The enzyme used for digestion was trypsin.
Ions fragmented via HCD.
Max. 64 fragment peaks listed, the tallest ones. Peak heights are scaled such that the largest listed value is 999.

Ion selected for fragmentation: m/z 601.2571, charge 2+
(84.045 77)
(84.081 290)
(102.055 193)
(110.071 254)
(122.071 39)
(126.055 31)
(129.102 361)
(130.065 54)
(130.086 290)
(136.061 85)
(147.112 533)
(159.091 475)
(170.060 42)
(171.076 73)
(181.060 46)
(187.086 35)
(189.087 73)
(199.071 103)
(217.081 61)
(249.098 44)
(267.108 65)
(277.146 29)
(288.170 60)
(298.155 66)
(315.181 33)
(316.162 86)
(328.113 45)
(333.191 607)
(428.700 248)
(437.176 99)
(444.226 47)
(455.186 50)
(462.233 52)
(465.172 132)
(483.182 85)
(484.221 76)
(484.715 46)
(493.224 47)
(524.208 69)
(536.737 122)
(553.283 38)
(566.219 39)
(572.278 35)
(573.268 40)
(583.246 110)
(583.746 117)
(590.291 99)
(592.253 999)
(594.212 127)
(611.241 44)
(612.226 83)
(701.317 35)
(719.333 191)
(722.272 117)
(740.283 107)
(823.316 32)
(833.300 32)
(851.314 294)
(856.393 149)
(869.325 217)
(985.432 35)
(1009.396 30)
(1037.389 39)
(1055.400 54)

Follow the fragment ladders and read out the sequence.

Since the precursor at m/z 601.2571 has charge 2+, its neutral mass is 1200.500 Da.

y ions, from the C-terminus, starting at water plus a proton (19.018):
y1 147.112: +128.094 = K
y2 333.191: +186.079 = W
y3 462.233: +129.042 = E
y4 590.291: +128.058 = Q
y5 719.333: +129.042 = E
y6 856.393: +137.060 = H
y7 985.432: +129.039 = E
Step from the final y ion to the whole peptide (MH+): 216.07 = a gap consistent with D + T, or E + S

b series, read from the N-terminus, beginning at a proton (1.007):
b2 217.081: +216.074 = a gap consistent with D + T, or E + S
b4 483.182: +266.101 = a gap consistent with E + H
b5 612.226: +129.044 = E
b6 740.283: +128.057 = Q
b7 869.325: +129.042 = E
b8 1055.400: +186.075 = W
Mass difference, last b ion to MH+ minus H2O: 128.10 = K

Sequence with mass gaps: <216.074>EHEQEWK.

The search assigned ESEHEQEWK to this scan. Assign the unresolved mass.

216.074 Da is ES, whose residues add up to 216.075.
Its calculated mass is 1200.505 Da, and the precursor gives 1200.500.

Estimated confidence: 0.99
Fragment assignments: precursor-H2O 2+ (592.253); y2 (333.191); y1 (147.112); immonium W (159.091); y1-H2O (129.102); b7-H2O (851.314); immonium K-NH3 (84.081); y1-NH3 (130.086); immonium H (110.071); y6 2+ (428.700); b7 (869.325); a1 (102.055); y5 (719.333); y6 (856.393); b4-H2O (465.172); b5-H2O (594.212); y8 2+ (536.737); b6-H2O (722.272); b6 (740.283); b2-H2O (199.071); y4 (590.291); y2-NH3 (316.162); b4 (483.182); b5 (612.226); immonium E-H2O (84.045); a2 (189.087); int(EHEQ) (524.208); int(EH) (267.108); b2 (217.081); b8 (1055.400); y3 (462.233); a4 (455.186); y3-H2O (444.226); y7 2+ (493.224); b3-H2O (328.113); int(EH-H2O) (249.098); y4-NH3 (573.268); b8-H2O (1037.389); y4-H2O (572.278); y5-H2O (701.317); y7 (985.432); y2-H2O (315.181)